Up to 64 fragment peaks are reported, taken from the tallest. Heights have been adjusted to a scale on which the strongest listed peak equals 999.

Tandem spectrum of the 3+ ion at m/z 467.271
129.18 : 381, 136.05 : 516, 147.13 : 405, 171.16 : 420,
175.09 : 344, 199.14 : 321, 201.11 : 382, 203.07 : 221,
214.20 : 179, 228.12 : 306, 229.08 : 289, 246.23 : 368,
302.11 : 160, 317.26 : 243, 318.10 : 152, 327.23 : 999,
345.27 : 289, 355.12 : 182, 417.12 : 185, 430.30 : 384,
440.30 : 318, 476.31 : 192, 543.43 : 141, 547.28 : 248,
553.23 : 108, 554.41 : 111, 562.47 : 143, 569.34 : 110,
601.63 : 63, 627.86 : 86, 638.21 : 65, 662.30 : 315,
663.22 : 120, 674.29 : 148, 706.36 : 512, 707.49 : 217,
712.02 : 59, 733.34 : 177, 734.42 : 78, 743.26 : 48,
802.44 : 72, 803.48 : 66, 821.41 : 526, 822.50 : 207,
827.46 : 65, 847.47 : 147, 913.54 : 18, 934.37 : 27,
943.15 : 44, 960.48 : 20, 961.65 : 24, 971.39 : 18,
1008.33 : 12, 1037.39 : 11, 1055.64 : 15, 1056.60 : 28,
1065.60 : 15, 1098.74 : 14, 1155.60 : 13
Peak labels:
ion	m/z
y_1-H2O	129.18
y_1	147.13
a_2	171.16
b_2	199.14
y_2-H2O	228.12
y_2	246.23
b_3	327.23
y_3	345.27
b_4	440.30
y_4	476.31
y_5	547.28
y_11++	601.63
y_6	662.30
y_6 isotope	663.22
y_7	733.34
y_7 isotope	734.42
y_8	847.47
y_9	960.48
y_10-NH3	1056.60
Best candidate: VVQILNADAMVVK, 0.99
Chemical formula: C62H110N16O18S
Theoretical neutral mass: 1398.7905 Da
Bond coverage: 11 of 12
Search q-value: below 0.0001
Measured neutral mass: 1398.791 Da
Order not shown by the fragments: none

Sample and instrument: The sample was obtained from Xenopus laevis. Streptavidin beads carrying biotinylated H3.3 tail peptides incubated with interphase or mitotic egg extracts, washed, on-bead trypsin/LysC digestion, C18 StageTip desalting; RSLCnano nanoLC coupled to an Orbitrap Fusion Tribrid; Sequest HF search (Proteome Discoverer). The sample: material: egg extract; extract: biotinylated H3.3 N-terminal tail peptide pull-down, streptavidin beads. Cleaved with trypsin. Dissociation method: HCD. Fragment tolerance: 0.5 m/z.